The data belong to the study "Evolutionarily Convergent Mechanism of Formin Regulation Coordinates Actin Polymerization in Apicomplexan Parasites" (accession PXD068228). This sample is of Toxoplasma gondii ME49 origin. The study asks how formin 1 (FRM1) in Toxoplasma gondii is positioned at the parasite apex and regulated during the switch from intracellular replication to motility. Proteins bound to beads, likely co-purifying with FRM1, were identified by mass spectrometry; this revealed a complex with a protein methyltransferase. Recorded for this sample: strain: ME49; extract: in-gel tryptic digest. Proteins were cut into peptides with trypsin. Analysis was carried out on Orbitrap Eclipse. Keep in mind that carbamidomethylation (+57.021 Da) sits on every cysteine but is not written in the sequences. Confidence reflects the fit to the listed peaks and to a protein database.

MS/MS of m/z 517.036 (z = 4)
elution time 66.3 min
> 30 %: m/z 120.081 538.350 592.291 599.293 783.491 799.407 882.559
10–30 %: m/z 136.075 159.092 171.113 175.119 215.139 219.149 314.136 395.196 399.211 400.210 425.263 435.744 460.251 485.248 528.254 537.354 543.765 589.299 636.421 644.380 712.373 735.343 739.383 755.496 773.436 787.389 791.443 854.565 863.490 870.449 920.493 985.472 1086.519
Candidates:
1) FVVRPLAVPTDASLAEHSR - 99%
Mods: none
Matched intensity: 67%
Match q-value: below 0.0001
Taxon: Toxoplasma gondii
Residues the ladder does not order: F1-A7, H17-S18
Fragment ions:
120.081 imm F
171.113 int(AV)
175.119 y1
219.149 a2
314.136 int(PTD)
395.196 y11^3+
399.211 y3
400.210 y7^2+
528.254 y4
543.765 y10^2+
592.291 y11^2+
599.293 y5
712.373 y6
755.496 a7
783.491 b7
799.407 y7
854.565 a8
870.449 y8
882.559 b8
985.472 y9
1086.519 y10